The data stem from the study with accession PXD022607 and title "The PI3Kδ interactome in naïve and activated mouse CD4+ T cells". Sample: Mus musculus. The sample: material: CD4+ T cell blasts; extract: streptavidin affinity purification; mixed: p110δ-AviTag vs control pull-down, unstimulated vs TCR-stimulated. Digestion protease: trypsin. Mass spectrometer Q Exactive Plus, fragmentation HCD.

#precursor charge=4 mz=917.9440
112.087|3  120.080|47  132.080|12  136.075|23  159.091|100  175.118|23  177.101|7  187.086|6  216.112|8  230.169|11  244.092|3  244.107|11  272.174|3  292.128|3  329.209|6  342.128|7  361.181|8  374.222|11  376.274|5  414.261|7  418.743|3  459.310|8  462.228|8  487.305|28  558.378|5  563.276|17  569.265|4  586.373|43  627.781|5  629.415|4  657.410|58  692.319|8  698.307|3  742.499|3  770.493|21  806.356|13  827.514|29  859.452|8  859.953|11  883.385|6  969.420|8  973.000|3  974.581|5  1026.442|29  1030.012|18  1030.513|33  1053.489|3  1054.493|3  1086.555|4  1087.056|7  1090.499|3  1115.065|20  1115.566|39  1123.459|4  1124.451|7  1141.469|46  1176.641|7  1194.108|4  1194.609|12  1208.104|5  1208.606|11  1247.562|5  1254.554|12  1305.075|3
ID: (tmt)-GSLVALGFSDGQEARPEDIGWLN(deam)GYNETTGER (0.90)
Modifications: a TMT 6/10/11-plex tag on the N-terminus and deamidation on N23; Calculated monoisotopic mass: 3667.7593 Da; Precursor error: -3.4 ppm; Protein's organism: Mus musculus; Observed mass: 3667.747 Da
Assignments: 112.087: R-NH3 immonium; 120.080: F immonium; 136.075: Y immonium; 159.091: W immonium; 175.118: y1; 216.112: internal GW-CO; 230.169: intact tag; 244.092: internal NE; 244.107: internal GW; 292.128: internal GFS; 342.128: internal PED; 361.181: y3; 374.222: b2; 459.310: a3; 462.228: y4; 487.305: b3; 558.378: a4; 563.276: y5; 586.373: b4; 627.781: y11++; 629.415: a5; 657.410: b5; 692.319: y6; 698.307: internal PEDIGW; 742.499: a6; 770.493: b6; 806.356: y7; 827.514: b7; 859.452: b15++; 859.953: b15++ M+1; 969.420: y8; 974.581: b8; 1026.442: y9; 1030.012: b18++; 1030.513: b18++ M+1; 1086.555: b19++; 1087.056: b19++ M+1; 1115.065: b20++; 1115.566: b20++ M+1; 1123.459: y10-H2O; 1124.451: y10-NH3; 1141.469: y10; 1176.641: b10; 1208.104: b21++; 1208.606: b21++ M+1; 1254.554: y11